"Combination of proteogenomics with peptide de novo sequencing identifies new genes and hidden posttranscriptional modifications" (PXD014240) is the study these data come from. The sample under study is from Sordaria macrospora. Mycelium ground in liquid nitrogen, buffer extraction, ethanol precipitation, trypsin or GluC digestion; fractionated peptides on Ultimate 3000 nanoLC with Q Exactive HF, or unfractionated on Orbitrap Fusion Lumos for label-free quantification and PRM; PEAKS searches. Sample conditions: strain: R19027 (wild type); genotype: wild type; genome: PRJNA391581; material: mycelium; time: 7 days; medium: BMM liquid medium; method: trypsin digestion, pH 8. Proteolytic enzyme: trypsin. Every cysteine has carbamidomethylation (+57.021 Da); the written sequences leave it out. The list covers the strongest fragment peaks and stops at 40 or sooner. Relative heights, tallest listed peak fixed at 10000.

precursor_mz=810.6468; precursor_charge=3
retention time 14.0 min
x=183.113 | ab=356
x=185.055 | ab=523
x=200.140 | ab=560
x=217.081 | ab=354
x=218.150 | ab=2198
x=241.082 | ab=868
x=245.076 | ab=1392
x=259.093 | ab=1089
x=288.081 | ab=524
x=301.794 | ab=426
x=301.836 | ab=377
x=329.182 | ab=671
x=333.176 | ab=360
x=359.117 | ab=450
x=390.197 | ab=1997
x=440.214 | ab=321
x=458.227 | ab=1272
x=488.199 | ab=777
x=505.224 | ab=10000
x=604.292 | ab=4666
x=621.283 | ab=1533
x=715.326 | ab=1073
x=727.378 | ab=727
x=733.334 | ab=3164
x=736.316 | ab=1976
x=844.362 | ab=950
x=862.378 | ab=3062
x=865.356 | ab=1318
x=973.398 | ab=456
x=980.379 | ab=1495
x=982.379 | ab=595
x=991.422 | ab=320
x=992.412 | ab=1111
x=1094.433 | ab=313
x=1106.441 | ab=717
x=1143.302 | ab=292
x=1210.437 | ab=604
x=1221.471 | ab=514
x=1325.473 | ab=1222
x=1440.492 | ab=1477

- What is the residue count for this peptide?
  21 residues long.

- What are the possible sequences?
  KAEEYDEDNDDDEEEVN(+0.98)GDAK (prob. 0.99)

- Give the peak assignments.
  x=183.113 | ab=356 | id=b2-NH3
x=185.055 | ab=523 | id=unknown
x=200.140 | ab=560 | id=b2
x=217.081 | ab=354 | id=int. DE-CO
x=218.150 | ab=2198 | id=y2
x=241.082 | ab=868 | id=int. EE-H2O
x=245.076 | ab=1392 | id=int. DE
x=259.093 | ab=1089 | id=int. EE
x=288.081 | ab=524 | id=int. N(+0.98)GD
x=301.794 | ab=426 | id=unknown
x=301.836 | ab=377 | id=unknown
x=329.182 | ab=671 | id=b3
x=333.176 | ab=360 | id=y3
x=359.117 | ab=450 | id=int. EDN
x=390.197 | ab=1997 | id=y4
x=440.214 | ab=321 | id=b4-H2O
x=458.227 | ab=1272 | id=b4
x=488.199 | ab=777 | id=y5-NH3
x=505.224 | ab=10000 | id=y5
x=604.292 | ab=4666 | id=y6
x=621.283 | ab=1533 | id=b5
x=715.326 | ab=1073 | id=y7-H2O
x=727.378 | ab=727 | id=unknown
x=733.334 | ab=3164 | id=y7
x=736.316 | ab=1976 | id=b6
x=844.362 | ab=950 | id=y8-H2O
x=862.378 | ab=3062 | id=y8
x=865.356 | ab=1318 | id=b7
x=973.398 | ab=456 | id=y9-H2O
x=980.379 | ab=1495 | id=b8
x=982.379 | ab=595 | id=unknown
x=991.422 | ab=320 | id=y9
x=992.412 | ab=1111 | id=unknown
x=1094.433 | ab=313 | id=b9
x=1106.441 | ab=717 | id=y10
x=1143.302 | ab=292 | id=unknown
x=1210.437 | ab=604 | id=unknown
x=1221.471 | ab=514 | id=y11
x=1325.473 | ab=1222 | id=unknown
x=1440.492 | ab=1477 | id=unknown

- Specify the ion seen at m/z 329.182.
  That's b3 at m/z 329.182, in other words the first 3 residues (KAE), charge 1+.

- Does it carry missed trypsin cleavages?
  1: after K1.

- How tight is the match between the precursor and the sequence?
  Using the theoretical m/z of 810.6456, one obtains an error of +1.5 ppm.